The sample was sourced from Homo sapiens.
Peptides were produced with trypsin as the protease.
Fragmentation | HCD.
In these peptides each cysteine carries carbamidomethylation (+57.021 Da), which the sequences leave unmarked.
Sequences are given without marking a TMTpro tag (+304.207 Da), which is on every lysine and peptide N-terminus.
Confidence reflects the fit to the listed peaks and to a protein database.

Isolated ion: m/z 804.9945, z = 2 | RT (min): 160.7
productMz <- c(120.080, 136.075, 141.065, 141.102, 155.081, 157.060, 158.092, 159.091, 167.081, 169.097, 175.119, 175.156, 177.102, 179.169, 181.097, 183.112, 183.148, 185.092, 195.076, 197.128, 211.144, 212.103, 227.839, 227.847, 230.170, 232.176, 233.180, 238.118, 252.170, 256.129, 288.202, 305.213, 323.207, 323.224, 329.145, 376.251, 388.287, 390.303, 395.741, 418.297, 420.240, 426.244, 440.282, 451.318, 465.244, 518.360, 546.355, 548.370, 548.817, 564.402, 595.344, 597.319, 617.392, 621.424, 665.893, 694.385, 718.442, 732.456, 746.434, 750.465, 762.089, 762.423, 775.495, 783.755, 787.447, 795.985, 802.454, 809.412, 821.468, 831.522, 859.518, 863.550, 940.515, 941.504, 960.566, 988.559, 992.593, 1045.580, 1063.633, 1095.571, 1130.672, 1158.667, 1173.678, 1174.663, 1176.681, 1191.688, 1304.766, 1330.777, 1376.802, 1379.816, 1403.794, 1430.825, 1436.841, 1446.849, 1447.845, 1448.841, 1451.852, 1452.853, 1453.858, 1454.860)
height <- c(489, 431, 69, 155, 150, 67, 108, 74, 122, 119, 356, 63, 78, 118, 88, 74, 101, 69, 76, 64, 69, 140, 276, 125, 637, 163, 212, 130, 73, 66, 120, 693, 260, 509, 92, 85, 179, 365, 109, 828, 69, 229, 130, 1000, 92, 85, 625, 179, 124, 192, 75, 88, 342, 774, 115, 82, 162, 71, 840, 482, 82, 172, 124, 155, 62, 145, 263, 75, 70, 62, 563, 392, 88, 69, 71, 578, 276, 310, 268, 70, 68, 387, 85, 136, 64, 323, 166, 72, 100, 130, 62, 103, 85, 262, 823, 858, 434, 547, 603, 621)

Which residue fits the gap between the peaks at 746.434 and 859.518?
That is a gap of 113.084, so it matches leucine or isoleucine (L/I) (residue mass 113.084).

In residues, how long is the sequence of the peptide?
Length: 9 residues.

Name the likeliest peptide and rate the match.
LQAEIEGLK, probability 99%

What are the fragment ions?
* 451.32 = y1
* 746.43 = b4
* 418.30 = b1
* 621.42 = y3
* 305.21 = whole tag
* 546.36 = b2
* 988.56 = b6
* 859.52 = b5
* 750.47 = y4
* 863.55 = y5
* 1158.67 = b8
* 390.30 = a1
* 617.39 = b3
* 1191.69 = y8
* 1045.58 = b7
* 992.59 = y6
* 1063.63 = y7
* 564.40 = y2
* 718.44 = a4
* 795.99 = precursor-H2O^2
* 1174.66 = y8-NH3
* 329.15 = int QAE
* 518.36 = a2
* 1173.68 = y8-H2O
* 732.46 = y4-H2O
* 960.57 = a6
* 1130.67 = a8
* 831.52 = a5

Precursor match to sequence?
The deviation from the calculated m/z of 804.9945 is +0.1 ppm.

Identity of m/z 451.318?
The signal at m/z 451.318 is annotated y1: the last residue (K), charge 1+.